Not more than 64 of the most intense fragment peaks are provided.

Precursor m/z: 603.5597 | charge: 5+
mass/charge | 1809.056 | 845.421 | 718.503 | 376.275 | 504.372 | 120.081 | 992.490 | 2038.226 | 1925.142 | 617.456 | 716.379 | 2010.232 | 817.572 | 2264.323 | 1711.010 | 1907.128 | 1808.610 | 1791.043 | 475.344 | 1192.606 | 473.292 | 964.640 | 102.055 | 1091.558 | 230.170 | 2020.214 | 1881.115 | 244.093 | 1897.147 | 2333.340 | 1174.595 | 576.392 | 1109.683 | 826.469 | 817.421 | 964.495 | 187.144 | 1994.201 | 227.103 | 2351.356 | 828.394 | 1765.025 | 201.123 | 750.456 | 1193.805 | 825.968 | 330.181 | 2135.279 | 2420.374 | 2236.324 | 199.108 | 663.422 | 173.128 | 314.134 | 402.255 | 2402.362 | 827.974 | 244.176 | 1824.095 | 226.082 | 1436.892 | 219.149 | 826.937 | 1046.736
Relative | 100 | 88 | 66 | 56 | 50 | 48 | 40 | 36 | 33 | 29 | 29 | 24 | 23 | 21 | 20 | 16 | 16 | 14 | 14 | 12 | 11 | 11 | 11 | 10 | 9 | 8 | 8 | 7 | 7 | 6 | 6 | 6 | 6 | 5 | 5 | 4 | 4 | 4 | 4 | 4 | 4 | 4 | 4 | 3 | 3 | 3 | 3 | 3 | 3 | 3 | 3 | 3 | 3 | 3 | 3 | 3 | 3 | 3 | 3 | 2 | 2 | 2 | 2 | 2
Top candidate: (+229.16)-GRPPK(+229.16)DEK(+229.16)DLTIPESSTVK(+229.16)
Certainty: 99%
Modifications: a TMT 6/10/11-plex tag on the N-terminus, a TMT 6/10/11-plex tag on K5, a TMT 6/10/11-plex tag on K8 and a TMT 6/10/11-plex tag on K19; Formula: C122[13C]16H233N29[15N]4O40; Calculated mass: 3012.7631 Da; Error: -0.3 ppm; Order taken from the database: G1-D6, E7-D9
Explained peaks: 102.055 Imm-E; 230.170 whole tag; 314.134 int(PES); 376.275 y1; 475.344 y2; 576.392 y3; 663.422 y4; 750.456 y5; 1109.683 b6; 1711.010 b9; 1824.095 b10; 1897.147 a11; 1907.128 b11-H2O; 1925.142 b11; 2010.232 a12; 2020.214 b12-H2O; 2038.226 b12; 2135.279 b13; 2236.324 a14; 2264.323 b14; 2333.340 b15-H2O; 2351.356 b15; 2420.374 b16-H2O

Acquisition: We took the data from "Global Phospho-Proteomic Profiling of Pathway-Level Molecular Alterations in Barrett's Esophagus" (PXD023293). Sample species: Homo sapiens. Conditions of this sample: material: esophageal biopsy; multiplexed: Barrett's esophagus, paired adjacent normal and non-Barrett's control biopsies. Enzyme: trypsin. The mass spectrometer was Q Exactive HF-X. The software merged each recognised isotope cluster into one peak at charge 1.